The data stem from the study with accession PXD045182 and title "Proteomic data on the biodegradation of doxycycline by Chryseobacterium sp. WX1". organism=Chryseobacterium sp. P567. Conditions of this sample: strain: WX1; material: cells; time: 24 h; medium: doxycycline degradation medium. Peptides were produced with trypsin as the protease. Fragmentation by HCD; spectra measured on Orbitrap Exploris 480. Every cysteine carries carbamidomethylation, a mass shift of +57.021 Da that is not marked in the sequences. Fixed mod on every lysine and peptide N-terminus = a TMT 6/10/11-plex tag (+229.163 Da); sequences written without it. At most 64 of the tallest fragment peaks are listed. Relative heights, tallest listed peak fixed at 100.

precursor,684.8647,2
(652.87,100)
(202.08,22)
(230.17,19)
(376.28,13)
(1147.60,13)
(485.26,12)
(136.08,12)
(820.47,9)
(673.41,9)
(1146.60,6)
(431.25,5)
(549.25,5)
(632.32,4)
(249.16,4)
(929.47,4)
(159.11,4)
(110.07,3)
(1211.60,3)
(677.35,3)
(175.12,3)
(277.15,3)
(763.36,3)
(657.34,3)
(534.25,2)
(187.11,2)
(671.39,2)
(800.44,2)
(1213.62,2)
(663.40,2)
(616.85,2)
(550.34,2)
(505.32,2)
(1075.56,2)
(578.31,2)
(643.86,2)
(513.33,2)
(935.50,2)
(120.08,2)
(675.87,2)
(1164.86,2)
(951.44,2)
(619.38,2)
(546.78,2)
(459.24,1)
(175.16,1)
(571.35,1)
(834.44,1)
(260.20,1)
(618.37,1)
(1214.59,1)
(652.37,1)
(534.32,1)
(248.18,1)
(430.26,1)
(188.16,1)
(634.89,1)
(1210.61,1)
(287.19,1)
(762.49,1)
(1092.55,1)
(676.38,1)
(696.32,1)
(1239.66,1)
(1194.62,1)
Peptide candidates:
1. GM(ox)DFPAEK, good
PTMs: oxidation on M2
Chemical formula: C55[13C]8H99N11[15N]2O18S
Monoisotopic mass: 1367.7161 Da
Error: -0.9 ppm
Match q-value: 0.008
Observed mass: 1367.715 Da
Marked peaks: 120.08 [immonium F]; 230.17 [intact tag]; 287.19 [b1]; 376.28 [y1]; 485.26 [b3-CH4SO]; 505.32 [y2]; 549.25 [b3]; 632.32 [b4-CH4SO]; 652.87 [parent-CH4SO(2+)]; 673.41 [y4]; 675.87 [parent-H2O(2+)]; 696.32 [b4]; 820.47 [y5]; 935.50 [y6]